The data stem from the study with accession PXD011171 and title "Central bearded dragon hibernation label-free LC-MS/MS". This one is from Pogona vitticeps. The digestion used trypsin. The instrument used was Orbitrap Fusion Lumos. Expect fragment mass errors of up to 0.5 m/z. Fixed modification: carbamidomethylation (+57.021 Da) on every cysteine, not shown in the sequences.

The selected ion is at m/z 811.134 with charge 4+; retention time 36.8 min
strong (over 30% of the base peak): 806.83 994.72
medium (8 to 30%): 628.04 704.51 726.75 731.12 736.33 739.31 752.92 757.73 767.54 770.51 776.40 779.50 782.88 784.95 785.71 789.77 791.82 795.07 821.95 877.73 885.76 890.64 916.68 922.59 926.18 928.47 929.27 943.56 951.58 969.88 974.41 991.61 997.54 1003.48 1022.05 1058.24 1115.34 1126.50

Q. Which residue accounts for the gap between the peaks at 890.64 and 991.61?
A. The residue matching the gap of 100.97 is threonine (T), residue mass 101.05.

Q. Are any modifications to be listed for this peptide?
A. No modification to report.

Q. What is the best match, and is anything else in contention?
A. SFSHESNHSLKSEEQGEEAHTSVSKINSR, firm

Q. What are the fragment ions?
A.
- y(6), 704.51
- y(8), 890.64
- y(9), 991.61
- y(15)++, 821.95
- y(18)++, 994.72
- y(20)++, 1115.34
- b(10), 1126.50
- b(11)++, 628.04
- b(18)++, 1022.05
- prec-H2O++++, 806.83

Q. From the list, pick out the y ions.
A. y6, y8, y9, y15, y18 and y20.

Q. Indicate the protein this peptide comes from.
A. Protein PRRC2C isoform X1 (PRRC2C, A0A6J0U2U6), residues 910 to 938.

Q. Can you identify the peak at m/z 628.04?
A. The peak at m/z 628.04 belongs to b(11)++, i.e. the first 11 residues (SFSHESNHSLK), charge 2+.

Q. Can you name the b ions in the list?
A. b10, b11 and b18.